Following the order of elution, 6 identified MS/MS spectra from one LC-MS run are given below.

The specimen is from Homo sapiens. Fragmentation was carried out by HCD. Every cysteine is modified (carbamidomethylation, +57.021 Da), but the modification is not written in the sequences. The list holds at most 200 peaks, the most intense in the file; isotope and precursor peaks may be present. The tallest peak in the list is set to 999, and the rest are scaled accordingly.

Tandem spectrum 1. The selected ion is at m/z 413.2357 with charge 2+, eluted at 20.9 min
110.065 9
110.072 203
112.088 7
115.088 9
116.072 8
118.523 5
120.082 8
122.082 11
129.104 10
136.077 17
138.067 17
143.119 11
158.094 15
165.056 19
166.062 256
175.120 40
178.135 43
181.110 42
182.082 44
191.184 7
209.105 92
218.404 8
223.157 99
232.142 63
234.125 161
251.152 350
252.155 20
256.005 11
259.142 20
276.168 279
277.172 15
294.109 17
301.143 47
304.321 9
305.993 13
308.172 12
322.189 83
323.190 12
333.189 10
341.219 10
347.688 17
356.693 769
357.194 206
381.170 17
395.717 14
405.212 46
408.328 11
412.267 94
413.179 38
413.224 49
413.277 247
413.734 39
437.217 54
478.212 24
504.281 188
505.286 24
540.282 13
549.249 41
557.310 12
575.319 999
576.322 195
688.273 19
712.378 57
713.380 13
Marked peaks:
  575.319 y5
  356.693 y6++
  251.152 b2
  276.168 y2
  357.194 y6++ 13C
  110.072 imm. H
  576.322 y5 13C
  504.281 y4
  223.157 a2
  209.105 int. HA
  322.189 b3
  712.378 y6
  437.217 int. HAVE
  405.212 y3
  181.110 int. HA-CO
  175.120 y1
  505.286 y4 13C
  259.142 y2-NH3
  252.155 b2 13C
  347.688 y6-H2O++
  277.172 y2 13C
  158.094 y1-NH3
  713.380 y6 13C
  557.310 y5-H2O
  323.190 b3 13C
  308.172 int. HAV
  112.088 imm. R-NH3
Putative IDs: {"IHAVETR": "99%"}
Modified residues: none | Elemental formula: C35H60N12O11 | Theoretical neutral mass: 824.4505 Da

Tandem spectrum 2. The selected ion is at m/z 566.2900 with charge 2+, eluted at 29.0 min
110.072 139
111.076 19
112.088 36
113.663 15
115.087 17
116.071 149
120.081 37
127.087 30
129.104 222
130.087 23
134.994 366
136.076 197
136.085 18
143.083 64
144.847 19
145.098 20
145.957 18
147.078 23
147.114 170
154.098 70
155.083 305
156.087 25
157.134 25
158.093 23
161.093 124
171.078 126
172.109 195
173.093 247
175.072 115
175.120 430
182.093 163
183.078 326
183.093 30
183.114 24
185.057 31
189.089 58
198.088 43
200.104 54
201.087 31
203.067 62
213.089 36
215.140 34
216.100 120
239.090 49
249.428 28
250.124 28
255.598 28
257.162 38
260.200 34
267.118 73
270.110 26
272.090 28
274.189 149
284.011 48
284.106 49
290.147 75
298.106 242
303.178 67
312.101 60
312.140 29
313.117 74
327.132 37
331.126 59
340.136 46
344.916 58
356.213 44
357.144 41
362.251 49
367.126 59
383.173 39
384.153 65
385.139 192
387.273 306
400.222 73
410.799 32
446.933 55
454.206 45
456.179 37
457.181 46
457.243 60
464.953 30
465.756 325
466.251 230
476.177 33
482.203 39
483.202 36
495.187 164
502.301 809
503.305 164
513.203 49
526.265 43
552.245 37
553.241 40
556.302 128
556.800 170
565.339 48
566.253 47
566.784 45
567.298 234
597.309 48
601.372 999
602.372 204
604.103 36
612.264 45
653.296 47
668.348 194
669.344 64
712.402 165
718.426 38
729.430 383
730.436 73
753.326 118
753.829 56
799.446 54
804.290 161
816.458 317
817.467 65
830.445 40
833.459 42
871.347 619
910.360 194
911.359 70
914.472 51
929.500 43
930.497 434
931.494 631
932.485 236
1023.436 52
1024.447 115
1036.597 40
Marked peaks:
  601.372 y5
  502.301 y4
  931.494 y8
  175.120 y1
  729.430 y6
  183.078 b2-H2O
  816.458 y7
  387.273 y3
  173.093 a2
  298.106 b3-H2O
  466.251 y8++
  602.372 y5 13C
  385.139 b4-H2O
  712.402 y6-NH3
  503.305 y4 13C
  274.189 y2
  216.100 int. SQ
  175.072 int. DS-CO
  313.117 int. DSQ-H2O
  730.436 y6 13C
  400.222 y7-NH3++
  817.467 y7 13C
  203.067 int. DS
  457.243 y8-H2O++
  331.126 int. DSQ
  799.446 y7-NH3
  914.472 y8-NH3
  513.203 b5-H2O
  612.264 b6-H2O
  356.213 y6-H2O++
  198.088 int. SQ-H2O
  257.162 y2-NH3
  112.088 imm. R-NH3
  185.057 int. DS-H2O
  201.087 b2
  158.093 y1-NH3
Putative IDs: {"EADSQVDLVR": "99%"}
Modified residues: none | Elemental formula: C46H78N14O19 | Theoretical neutral mass: 1130.5568 Da

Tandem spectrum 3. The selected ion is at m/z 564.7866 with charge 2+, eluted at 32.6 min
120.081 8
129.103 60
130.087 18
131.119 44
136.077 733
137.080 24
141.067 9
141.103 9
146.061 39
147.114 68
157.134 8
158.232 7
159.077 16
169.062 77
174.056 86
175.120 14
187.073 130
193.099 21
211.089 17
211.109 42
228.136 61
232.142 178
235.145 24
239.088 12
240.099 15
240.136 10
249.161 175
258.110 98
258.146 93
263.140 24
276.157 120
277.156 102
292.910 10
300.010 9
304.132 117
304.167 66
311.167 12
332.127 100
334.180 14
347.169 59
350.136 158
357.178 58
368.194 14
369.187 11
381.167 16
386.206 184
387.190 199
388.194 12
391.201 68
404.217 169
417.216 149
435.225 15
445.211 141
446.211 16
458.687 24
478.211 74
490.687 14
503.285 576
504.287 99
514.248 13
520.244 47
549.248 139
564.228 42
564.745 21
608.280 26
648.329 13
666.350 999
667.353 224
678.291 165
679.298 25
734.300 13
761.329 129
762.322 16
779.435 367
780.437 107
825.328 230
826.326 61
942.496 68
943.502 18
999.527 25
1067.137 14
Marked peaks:
  666.350 y5
  136.077 imm. Y
  503.285 y4
  779.435 y6
  667.353 y5 13C
  387.190 y3-NH3
  386.206 y3-H2O
  249.161 int. YL-CO
  404.217 y3
  350.136 b3
  445.211 b4-H2O
  187.073 b2
  276.157 y2
  780.437 y6 13C
  277.156 int. YL
  332.127 b3-H2O
  504.287 int. LYVQ
  258.110 int. QE
  258.146 y2-H2O
  169.062 b2-H2O
  147.114 y1
  391.201 int. YVQ
  942.496 y7
  228.136 int. VQ
  129.103 y1-H2O
  357.178 int. VQE
  520.244 int. YVQE
  608.280 b5-H2O
  999.527 y8
  235.145 int. YV-CO
  137.080 imm. Y 13C
  263.140 int. YV
  943.502 y7 13C
  130.087 y1-NH3
  159.077 a2
  446.211 b4-H2O 13C
  240.099 int. QE-H2O
  334.180 int. GYL
  388.194 y3-NH3 13C
Putative IDs: {"EGYLYVQEK": "99%"}
Modified residues: none | Elemental formula: C52H77N11O17 | Theoretical neutral mass: 1127.5499 Da

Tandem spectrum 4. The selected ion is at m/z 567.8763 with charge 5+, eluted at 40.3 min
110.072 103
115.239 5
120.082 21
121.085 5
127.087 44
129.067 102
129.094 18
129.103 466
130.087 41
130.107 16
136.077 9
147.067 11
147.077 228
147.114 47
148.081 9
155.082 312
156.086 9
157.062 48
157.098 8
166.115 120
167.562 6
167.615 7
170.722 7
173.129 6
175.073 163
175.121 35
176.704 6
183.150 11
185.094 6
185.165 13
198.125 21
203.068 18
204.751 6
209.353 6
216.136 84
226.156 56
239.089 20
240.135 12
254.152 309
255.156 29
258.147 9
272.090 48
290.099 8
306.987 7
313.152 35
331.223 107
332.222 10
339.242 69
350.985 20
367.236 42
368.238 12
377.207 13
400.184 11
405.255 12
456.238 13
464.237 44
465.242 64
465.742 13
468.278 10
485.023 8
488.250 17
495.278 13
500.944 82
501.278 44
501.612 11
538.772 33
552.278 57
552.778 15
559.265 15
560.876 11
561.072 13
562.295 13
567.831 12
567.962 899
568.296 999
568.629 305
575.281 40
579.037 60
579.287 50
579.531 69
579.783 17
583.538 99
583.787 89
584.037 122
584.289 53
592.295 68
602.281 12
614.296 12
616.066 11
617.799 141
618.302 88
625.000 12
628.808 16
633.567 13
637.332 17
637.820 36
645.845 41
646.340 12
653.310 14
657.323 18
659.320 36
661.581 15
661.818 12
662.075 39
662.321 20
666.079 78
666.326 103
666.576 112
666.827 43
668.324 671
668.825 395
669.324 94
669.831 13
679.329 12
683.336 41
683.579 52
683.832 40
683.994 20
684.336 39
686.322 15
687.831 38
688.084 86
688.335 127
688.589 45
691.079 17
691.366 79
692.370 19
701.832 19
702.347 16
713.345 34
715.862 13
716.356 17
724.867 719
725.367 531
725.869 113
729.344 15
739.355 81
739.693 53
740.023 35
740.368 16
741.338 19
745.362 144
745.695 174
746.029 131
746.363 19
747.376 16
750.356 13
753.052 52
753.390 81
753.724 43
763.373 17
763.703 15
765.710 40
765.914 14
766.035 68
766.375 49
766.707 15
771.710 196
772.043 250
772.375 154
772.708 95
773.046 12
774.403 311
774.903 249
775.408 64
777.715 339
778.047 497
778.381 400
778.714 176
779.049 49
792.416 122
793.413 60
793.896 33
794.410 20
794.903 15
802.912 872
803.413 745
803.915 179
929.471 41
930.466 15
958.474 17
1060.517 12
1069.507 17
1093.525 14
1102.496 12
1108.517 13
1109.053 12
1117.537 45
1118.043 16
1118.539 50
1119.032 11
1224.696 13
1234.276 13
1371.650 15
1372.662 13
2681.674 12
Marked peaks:
  802.912 y14++
  803.413 y14++ 13C
  724.867 y12++
  668.324 y11++
  725.367 y12++ 13C
  668.825 y11++ 13C
  774.403 y13++
  254.152 int. PGV
  774.903 y13++ 13C
  803.915 y14++ 13C2
  617.799 y10++
  166.115 y2++
  725.869 y12++ 13C2
  331.223 y2
  669.324 y11++ 13C2
  618.302 y10++ 13C
  691.366 y18+++
  775.408 y13++ 13C2
  552.278 y9++
  367.236 int. PGVI
  659.320 y11-H2O++
  175.121 y1
  793.896 y14-H2O++
  255.156 int. PGV 13C
  120.082 imm. F
  958.474 y8-NH3
  716.356 y12-NH3++
  488.250 y8++
  686.322 y5-H2O
  552.778 y9++ 13C
  715.862 y12-H2O++
  669.831 y11++ 13C3
  368.238 int. PGVI 13C
  121.085 imm. F 13C
Putative IDs: {"(ac)-CFDVEAVDRPGVITMQALSEEDRR": "99%"}
Modified residues: acetylation on the N-terminus | Elemental formula: C118H191N35O42S2 | Theoretical neutral mass: 2834.3327 Da

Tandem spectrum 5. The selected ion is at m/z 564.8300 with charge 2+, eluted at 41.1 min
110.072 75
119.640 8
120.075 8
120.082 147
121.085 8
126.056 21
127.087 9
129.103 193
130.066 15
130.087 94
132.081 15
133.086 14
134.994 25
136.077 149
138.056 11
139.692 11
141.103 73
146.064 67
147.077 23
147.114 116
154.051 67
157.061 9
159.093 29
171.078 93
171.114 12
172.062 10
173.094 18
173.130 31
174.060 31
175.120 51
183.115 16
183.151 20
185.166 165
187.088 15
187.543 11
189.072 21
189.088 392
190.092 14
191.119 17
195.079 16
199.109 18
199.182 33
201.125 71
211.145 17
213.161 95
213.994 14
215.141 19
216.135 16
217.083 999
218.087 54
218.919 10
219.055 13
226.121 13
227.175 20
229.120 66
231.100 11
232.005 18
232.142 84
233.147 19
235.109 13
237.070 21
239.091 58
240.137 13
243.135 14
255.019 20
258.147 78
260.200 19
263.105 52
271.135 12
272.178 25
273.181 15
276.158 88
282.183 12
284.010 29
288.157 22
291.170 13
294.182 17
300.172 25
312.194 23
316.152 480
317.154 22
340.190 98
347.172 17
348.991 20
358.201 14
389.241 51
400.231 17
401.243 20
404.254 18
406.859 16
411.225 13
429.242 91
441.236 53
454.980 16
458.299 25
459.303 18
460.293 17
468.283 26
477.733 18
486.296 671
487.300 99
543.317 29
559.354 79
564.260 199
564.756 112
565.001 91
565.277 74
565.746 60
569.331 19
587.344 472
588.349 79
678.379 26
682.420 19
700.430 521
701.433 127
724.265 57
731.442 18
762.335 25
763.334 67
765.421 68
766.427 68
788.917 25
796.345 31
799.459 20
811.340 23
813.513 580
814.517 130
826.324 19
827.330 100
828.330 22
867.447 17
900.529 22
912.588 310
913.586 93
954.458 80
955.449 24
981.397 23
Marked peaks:
  217.083 b2
  486.296 y4
  813.513 y7
  700.430 y6
  316.152 b3
  587.344 y5
  189.088 a2
  912.588 y8
  129.103 y1-H2O
  185.166 int. VL-CO
  814.517 y7 13C
  701.433 y6 13C
  147.114 y1
  487.300 y4 13C
  340.190 int. PLE
  213.161 int. VL
  130.087 y1-NH3
  913.586 y8 13C
  429.242 b4
  276.158 y2
  588.349 y5 13C
  258.147 y2-H2O
  201.125 int. EV-CO
  229.120 int. EV
  218.087 b2 13C
  441.236 int. TPLE
  389.241 y3
  199.182 int. LI-CO
  468.283 y4-H2O
  312.194 int. ITP
  288.157 a3
  317.154 b3 13C
  401.243 a4
  183.151 int. PL-CO
  227.175 int. LI
  569.331 y5-H2O
  682.420 y6-H2O
  215.141 int. IT
  199.109 int. TP
  294.182 int. ITP-H2O
  211.145 int. PL
  190.092 a2 13C
  243.135 int. LE
  411.225 b4-H2O
  171.114 int. TP-CO
Putative IDs: {"SEVLITPLEK": "90%"}
Modified residues: none | Elemental formula: C51H89N11O17 | Theoretical neutral mass: 1127.6438 Da

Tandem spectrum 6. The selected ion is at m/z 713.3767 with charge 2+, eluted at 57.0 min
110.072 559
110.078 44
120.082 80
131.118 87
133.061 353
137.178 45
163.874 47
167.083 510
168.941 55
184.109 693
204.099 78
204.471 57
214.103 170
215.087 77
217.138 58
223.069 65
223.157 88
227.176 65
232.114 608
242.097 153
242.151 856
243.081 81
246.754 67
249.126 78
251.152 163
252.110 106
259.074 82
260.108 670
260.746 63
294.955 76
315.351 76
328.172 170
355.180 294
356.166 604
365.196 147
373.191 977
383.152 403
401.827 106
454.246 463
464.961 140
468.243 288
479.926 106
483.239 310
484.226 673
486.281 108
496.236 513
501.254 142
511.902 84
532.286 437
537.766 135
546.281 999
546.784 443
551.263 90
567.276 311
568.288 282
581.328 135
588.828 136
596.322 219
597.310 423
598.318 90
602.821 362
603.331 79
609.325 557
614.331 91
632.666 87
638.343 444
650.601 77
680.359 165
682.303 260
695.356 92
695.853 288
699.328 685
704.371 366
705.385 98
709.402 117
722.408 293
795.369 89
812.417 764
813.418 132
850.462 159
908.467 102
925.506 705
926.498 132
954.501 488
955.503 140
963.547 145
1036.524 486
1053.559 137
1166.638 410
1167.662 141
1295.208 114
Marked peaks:
  546.281 b9-H2O++
  373.191 b3
  242.151 int. LQ
  812.417 y7
  925.506 y8
  699.328 y6
  484.226 b4-NH3
  260.108 b2
  232.114 a2
  356.166 b3-NH3
  110.072 imm. H
  496.236 int. LMNH
  954.501 b8-H2O
  1036.524 y9-NH3
  454.246 y4
  638.343 b11-H2O++
  546.784 b9-H2O++ 13C
  597.310 b5-NH3
  1166.638 y10
  383.152 int. MNH
  704.371 prec-H2O++
  602.821 b10-H2O++
  133.061 y1
  483.239 b4-H2O
  355.180 b3-H2O
  568.288 y5
  682.303 y6-NH3
  596.322 b5-H2O
  251.152 int. HL
  242.097 b2-H2O
  365.196 int. NHL
  501.254 b4
  955.503 b8-H2O 13C
  1053.559 y9
  813.418 y7 13C
  709.402 b6-H2O
  486.281 int. MLQL
  252.110 int. NH
  908.467 y8-NH3
  614.331 b5
  598.318 b5-NH3 13C
  551.263 y5-NH3
  795.369 y7-NH3
  223.157 int. HL-CO
  243.081 b2-NH3
  204.099 y2
  227.176 int. LL
Putative IDs: {"QMLQLLMNHLAN": "99%"}
Modified residues: none | Elemental formula: C61H104N18O17S2 | Theoretical neutral mass: 1424.7268 Da